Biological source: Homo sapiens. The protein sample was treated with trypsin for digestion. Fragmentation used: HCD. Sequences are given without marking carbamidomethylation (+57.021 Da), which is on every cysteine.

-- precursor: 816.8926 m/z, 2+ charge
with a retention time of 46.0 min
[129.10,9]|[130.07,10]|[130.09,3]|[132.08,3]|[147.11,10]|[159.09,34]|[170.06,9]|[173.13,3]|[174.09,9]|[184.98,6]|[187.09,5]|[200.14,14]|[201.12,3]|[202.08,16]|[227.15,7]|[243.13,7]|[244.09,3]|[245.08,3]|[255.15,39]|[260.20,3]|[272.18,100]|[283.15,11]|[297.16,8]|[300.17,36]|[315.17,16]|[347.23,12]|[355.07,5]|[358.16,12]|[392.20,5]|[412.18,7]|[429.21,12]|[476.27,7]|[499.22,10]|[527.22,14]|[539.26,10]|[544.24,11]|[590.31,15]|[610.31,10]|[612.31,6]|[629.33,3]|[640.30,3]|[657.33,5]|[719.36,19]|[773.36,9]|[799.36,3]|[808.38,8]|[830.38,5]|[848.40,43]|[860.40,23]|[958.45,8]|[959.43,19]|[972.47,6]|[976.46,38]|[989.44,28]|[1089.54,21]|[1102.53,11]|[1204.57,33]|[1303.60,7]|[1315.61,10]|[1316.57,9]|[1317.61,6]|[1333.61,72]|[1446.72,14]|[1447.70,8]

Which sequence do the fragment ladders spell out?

Precursor neutral mass is 1631.771 Da (m/z 816.8926, charge state 2+).

Reading the y ions from the C-terminus, with water plus a proton (19.018) as the start:
y1 147.11: +128.09 = K
y2 260.20: +113.09 = L/I
y3 347.23: +87.03 = S
y4 476.27: +129.04 = E
y5 590.31: +114.04 = N
y6 719.36: +129.05 = E
y7 848.40: +129.04 = E
y8 976.46: +128.06 = Q
y9 1089.54: +113.08 = L/I
y10 1204.57: +115.03 = D
y11 1333.61: +129.04 = tentatively E
Difference between MH+ and the last y ion: 299.17 = possibly L/I + W

b ladder from the N-terminus, baseline proton = 1.007:
b2 300.17: +299.16 = possibly L/I + W
b3 429.21: +129.04 = tentatively E
b4 544.24: +115.03 = D
b5 657.33: +113.09 = L/I

Together the steps give <299.16><129.04>DLQEENESLK, with each open stretch written as its mass. Each L may be isoleucine.

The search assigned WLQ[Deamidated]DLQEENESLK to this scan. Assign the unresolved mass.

299.16: WL, 299.163 by calculation
129.04: Q[Deamidated], 129.043 by calculation
Total: 1631.768 Da calculated, 1631.771 Da from the precursor.

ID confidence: firm
Fragment assignments:
147.11 y1
260.20 y2
347.23 y3
476.27 y4
590.31 y5
719.36 y6
848.40 y7
976.46 y8
1089.54 y9
1204.57 y10
1333.61 y11
1446.72 y12
300.17 b2
429.21 b3
544.24 b4
657.33 b5
129.10 y1-H2O
130.09 y1-NH3
830.38 y7-H2O
958.45 y8-H2O
959.43 y8-NH3
1315.61 y11-H2O
412.18 b3-NH3
527.22 b4-NH3
640.30 b5-NH3
272.18 a2
629.33 a5
808.38 parent-NH3(2+)
173.13 int(SL-CO)
201.12 int(SL)
243.13 int(LQ[Deamidated])
244.09 int(EN)
245.08 int(Q[Deamidated]D)
159.09 immonium W